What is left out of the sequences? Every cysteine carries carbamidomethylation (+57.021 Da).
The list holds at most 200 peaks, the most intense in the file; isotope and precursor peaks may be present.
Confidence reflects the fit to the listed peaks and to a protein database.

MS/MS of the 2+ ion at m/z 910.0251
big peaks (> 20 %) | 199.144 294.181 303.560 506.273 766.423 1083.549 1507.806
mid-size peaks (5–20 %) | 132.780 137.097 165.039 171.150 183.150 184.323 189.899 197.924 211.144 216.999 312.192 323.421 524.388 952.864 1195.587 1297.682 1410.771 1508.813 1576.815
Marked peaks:
mz,ion
506.27,y_4
766.42,y_6 +FI
1083.55,y_9 +TTD
1297.68,y_11 +TI
1410.77,y_12 +L
1507.81,y_13 +P
199.14,b_2 +VV
171.15,a_2
294.18,internal PLT-H2O
312.19,internal PLT
1508.81,y_13 M+1
Call: VVLPLTITTDFIPSFR (90%)
Calculated monoisotopic mass: 1818.0291 Da | Share of listed intensity explained: 51% | Organism: Equus caballus | Stretches of unproven order: T6-I7, T8-D10, F11-I12, P13-R16

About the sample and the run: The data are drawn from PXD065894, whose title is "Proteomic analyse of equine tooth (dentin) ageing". The sample material stems from Equus caballus. Experimental condition: material: dentin. The proteins had been digested by trypsin. Data acquired on Q Exactive HF.